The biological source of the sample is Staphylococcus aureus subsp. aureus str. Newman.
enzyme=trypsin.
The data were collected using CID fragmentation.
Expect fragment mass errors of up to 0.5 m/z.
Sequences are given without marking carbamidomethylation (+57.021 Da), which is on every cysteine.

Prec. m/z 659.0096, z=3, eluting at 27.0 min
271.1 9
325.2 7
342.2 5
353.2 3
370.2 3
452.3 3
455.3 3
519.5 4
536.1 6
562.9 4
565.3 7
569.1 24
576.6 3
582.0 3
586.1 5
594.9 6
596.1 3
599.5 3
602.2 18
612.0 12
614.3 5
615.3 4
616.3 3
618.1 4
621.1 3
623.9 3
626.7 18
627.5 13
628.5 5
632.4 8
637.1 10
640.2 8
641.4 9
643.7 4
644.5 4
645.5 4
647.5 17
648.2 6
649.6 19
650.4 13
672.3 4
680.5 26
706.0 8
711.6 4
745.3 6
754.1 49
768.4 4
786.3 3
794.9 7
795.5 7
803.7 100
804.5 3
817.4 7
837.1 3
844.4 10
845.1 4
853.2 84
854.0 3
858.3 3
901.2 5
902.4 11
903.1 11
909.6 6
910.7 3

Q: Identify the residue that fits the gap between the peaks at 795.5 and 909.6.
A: Delta = 114.1; match: asparagine (N) (residue mass 114.0).

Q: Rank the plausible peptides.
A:
1. GNVVVFHANKNDDYVKR	99%

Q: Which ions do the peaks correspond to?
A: 271.1: b3; 370.2: b4; 565.3: y4; 569.1: y14^3; 602.2: y15^3; 612.0: y10^2; 680.5: y11^2 or y5; 754.1: y12^2; 795.5: y6; 803.7: y13^2; 844.4: y14-NH3^2 or y14-H2O^2; 853.2: y14^2; 902.4: y15^2; 909.6: y7; 910.7: y7 M+1

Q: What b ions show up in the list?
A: b3 and b4.

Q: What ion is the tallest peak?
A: Peak at m/z 803.7, assigned y13^2: the last 13 residues (VFHANKNDDYVKR), charge 2+.

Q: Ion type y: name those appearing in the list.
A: y4, y6, y7, y10, y12, y13, y14 and y15.